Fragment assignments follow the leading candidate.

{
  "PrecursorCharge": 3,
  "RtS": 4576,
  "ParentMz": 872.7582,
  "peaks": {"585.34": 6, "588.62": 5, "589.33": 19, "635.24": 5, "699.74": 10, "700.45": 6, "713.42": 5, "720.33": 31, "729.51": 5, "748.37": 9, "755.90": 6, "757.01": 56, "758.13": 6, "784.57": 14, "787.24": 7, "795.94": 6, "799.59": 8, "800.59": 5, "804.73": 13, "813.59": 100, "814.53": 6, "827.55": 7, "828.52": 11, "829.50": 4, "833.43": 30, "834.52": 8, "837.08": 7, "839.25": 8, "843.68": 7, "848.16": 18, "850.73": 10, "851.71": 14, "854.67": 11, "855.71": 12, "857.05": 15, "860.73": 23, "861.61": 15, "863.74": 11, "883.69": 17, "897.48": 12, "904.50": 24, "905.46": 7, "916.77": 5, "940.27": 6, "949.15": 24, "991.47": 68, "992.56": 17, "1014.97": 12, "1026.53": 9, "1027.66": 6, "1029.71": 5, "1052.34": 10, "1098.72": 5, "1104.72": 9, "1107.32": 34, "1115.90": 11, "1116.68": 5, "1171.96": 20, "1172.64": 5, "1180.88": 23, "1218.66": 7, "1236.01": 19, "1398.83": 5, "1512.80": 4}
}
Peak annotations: 589.33 -> y5, 720.33 -> y6 +M, 833.43 -> y7 +L, 904.50 -> y8 +A, 991.47 -> y9 +S, 1104.72 -> y10 +I, 1218.66 -> y11 +N, 795.94 -> y14^2 +KDE, 860.73 -> y15^2 +E, 1052.34 -> y19^2, 1115.90 -> y20^2 +Q, 1180.88 -> y21^2 +E, 585.34 -> b5, 713.42 -> b6 +Q, 897.48 -> b8 +AI, 1026.53 -> b9 +E, 1398.83 -> b12 +KDE, 699.74 -> b12^2, 1512.80 -> b13 +N, 757.01 -> b13^2, 813.59 -> b14^2 +I, 857.05 -> b15^2 +S, 949.15 -> b17^2 +AL, 1014.97 -> b18^2 +M, 1107.32 -> b20^2 +NA, 848.16 -> b15-18^2, 883.69 -> b16-18^2, 834.52 -> y7 13C, 905.46 -> y8 13C, 992.56 -> y9 13C, 1027.66 -> b9 13C
Potential peptides:
1. [Carbamidomethyl]-AQEQAQAIEKDENISALMNAEQK 70%

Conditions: Sample origin: Staphylococcus aureus subsp. aureus str. Newman. The protease here was trypsin. Fragmentation was carried out by CID. The fragment scans are low resolution (about ±0.5 m/z).